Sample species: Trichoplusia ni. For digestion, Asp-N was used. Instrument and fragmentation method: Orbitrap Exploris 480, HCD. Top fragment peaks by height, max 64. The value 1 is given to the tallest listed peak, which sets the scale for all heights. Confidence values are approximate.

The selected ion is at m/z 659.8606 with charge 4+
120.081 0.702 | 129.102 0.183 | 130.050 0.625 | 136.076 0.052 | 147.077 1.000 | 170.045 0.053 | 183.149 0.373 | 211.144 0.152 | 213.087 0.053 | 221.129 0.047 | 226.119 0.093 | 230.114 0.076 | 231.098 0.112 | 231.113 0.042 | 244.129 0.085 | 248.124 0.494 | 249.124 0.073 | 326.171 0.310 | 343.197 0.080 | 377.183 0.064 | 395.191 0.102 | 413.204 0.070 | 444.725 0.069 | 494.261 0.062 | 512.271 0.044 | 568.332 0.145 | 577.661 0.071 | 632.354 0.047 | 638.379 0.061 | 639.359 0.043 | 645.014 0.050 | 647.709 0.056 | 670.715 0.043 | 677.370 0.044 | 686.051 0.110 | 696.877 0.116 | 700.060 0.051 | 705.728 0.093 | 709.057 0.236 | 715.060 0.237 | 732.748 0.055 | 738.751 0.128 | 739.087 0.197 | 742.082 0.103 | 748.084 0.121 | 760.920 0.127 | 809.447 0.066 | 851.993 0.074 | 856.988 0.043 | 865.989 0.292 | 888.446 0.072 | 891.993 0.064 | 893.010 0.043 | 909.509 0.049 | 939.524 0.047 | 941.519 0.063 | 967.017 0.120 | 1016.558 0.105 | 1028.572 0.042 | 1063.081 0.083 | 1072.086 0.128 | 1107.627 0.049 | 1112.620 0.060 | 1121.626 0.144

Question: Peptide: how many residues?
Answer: The peptide has 22 residues.

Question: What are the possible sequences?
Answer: {"DKVKWAREHLEKPIPIDSVFTQ": 0.98}

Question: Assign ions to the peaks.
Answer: 120.081 -> imm(F), 130.050 -> y1-NH3, 147.077 -> y1, 183.149 -> internal PI-CO, 211.144 -> internal PI, 221.129 -> internal FT-CO, 226.119 -> b2-H2O, 230.114 -> y2-H2O, 231.098 -> y2-NH3, 231.113 -> internal FT-H2O, 244.129 -> b2, 248.124 -> y2, 249.124 -> internal FT, 326.171 -> b3-NH3, 343.197 -> b3, 377.183 -> y3-H2O, 395.191 -> y3, 413.204 -> internal PIDS, 494.261 -> y4, 512.271 -> internal PIDSV, 577.661 -> b14 3+, 632.354 -> b10 2+, 639.359 -> b5-H2O, 647.709 -> b16 3+, 686.051 -> b17 3+, 696.877 -> b11 2+, 715.060 -> b18 3+, 748.084 -> b19 3+, 760.920 -> b12 2+, 809.447 -> b13 2+, 856.988 -> b14-H2O 2+, 865.989 -> b14 2+, 888.446 -> y8-H2O, 1028.572 -> b17 2+, 1063.081 -> b18-H2O 2+, 1072.086 -> b18 2+, 1112.620 -> b19-H2O 2+, 1121.626 -> b19 2+

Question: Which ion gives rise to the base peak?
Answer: m/z 147.077 is assigned as y1, that is, the last residue (Q), charge 1+.

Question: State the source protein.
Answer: 60S ribosomal protein L3 (LOC113506956, A0A7E5WYP5), residues 192 to 213.